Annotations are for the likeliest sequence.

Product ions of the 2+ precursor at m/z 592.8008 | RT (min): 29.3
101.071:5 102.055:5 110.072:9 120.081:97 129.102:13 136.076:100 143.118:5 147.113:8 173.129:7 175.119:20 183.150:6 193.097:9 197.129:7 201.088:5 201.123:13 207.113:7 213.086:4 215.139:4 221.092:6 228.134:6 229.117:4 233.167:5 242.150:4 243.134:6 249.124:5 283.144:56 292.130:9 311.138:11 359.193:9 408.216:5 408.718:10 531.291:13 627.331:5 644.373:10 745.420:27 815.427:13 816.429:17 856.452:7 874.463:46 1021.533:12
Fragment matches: 175.12 y1 +R, 531.29 y4 +NLE, 644.37 y5 +I, 745.42 y6 +T, 874.46 y7 +E, 1021.53 y8 +F, 311.14 b2 +YF, 856.45 y7-H2O, 283.14 a2, 197.13 int(TI-H2O), 215.14 int(TI), 228.13 int(IN), 243.13 int(LE), 102.06 Imm-E, 120.08 Imm-F, 136.08 Imm-Y
ID: YFETINLER 0.99
Mods: none
Elemental formula: C54H81N13O17
Monoisotopic mass: 1183.5873 Da
Matched intensity: 70%
Cleavages seen: 6 of 8
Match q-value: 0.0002
Taxon: Saccharomyces cerevisiae
Neutral mass: 1183.587 Da
Cleavage: one end was not made by the enzyme
Residues whose order the peaks leave open: N6-E8

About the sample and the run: Organism of origin: Saccharomyces cerevisiae. Conditions of this sample: material: affinity-purified protein complexes from cell lysate; medium: YPD rich medium; time: grown to OD600 1.0; extract: anti-FLAG or IgG bead affinity purification, on-bead trypsin digest. Digestion was done with trypsin. Data were collected with HCD fragmentation on Q Exactive HF.